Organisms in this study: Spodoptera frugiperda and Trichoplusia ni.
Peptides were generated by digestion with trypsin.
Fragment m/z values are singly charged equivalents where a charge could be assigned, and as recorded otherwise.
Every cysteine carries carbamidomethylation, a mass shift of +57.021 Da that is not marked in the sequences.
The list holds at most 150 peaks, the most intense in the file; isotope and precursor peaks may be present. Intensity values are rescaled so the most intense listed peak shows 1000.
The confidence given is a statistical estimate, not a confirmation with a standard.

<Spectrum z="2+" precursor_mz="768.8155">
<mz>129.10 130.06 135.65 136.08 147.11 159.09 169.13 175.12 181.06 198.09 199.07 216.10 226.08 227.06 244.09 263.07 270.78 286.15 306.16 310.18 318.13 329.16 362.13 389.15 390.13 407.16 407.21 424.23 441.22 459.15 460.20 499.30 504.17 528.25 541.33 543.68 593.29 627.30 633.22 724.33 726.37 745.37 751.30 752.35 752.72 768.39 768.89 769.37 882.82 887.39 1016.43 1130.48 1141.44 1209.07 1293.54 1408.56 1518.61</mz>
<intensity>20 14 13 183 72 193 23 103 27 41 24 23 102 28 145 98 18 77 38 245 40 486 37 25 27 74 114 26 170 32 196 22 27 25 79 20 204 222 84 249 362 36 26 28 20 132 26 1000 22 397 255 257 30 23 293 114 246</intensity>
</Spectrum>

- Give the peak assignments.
  y1 at 175.12; y2 at 306.16; y3 at 407.21; y4 at 593.29; y5 at 724.33; y6 at 887.39; y7 at 1016.43; y8 at 1130.48; y9 at 1293.54; y10 at 1408.56; b2 at 244.09; b3 at 407.16; b2-18 at 226.08; b2-17 at 227.06; b3-18 at 389.15; b3-17 at 390.13; b4-17 at 504.17; b5-17 at 633.22; a2 at 216.10; internal MW at 318.13; immonium Y at 136.08; immonium W at 159.09

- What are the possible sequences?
    QDYNEYMWTMR: 0.99